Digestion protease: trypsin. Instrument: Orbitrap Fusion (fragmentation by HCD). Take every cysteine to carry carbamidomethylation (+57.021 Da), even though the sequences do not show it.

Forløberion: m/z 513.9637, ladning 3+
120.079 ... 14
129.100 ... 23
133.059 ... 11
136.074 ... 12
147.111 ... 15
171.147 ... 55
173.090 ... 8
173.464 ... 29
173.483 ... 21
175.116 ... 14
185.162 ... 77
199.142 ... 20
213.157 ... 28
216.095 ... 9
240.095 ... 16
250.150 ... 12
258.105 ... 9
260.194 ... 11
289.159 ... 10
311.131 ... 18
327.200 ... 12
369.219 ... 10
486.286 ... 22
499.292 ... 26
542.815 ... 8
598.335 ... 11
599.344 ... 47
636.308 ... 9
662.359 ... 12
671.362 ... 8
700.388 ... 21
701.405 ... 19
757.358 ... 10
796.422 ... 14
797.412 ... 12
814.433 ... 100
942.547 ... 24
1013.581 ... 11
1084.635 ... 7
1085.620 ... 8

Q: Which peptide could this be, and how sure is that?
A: VVEQAAGALSKPELK (prob. 99%)

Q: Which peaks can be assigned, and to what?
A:
147.111 y1
260.194 y2
486.286 y4
701.405 y6
942.547 y9
1013.581 y10
1084.635 y11
542.815 y11++
671.362 y13++
199.142 b2
129.100 y1-H2O
598.335 y12-NH3++
662.359 y13-H2O++
171.147 a2
Likely also present: VINTPEVVR/2 at m/z 513.80, with y1 175.116, b2 213.157, b3 327.200, y5 599.344, y6 700.388, y7 814.433